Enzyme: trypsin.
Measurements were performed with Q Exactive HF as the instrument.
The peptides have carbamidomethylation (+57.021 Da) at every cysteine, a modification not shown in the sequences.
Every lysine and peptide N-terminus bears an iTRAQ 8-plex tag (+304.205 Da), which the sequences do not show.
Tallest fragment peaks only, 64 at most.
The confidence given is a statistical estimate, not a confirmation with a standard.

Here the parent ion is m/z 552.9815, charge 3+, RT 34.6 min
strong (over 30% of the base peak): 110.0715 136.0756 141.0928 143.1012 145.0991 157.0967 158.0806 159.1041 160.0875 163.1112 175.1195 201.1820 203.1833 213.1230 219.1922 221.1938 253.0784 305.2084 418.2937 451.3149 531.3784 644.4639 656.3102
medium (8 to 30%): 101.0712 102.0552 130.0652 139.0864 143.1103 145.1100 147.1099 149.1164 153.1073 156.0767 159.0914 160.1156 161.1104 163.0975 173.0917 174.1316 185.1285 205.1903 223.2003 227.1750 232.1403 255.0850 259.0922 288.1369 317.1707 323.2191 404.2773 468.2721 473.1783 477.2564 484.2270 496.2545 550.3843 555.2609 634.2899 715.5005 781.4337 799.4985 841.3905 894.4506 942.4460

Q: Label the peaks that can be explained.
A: y1 at 175.1195, y4 at 484.2270, y5 at 555.2609, y6 at 656.3102, y8 at 841.3905, y9 at 942.4460, b1 at 418.2937, b2 at 531.3784, b3 at 644.4639, b4 at 715.5005, Imm-Q at 101.0712, Imm-H at 110.0715

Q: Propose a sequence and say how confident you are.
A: LLIATGQTAGHDR [0.99]

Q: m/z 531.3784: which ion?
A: The ion at m/z 531.3784 is b2, corresponding to the first 2 residues (LL), charge 1+.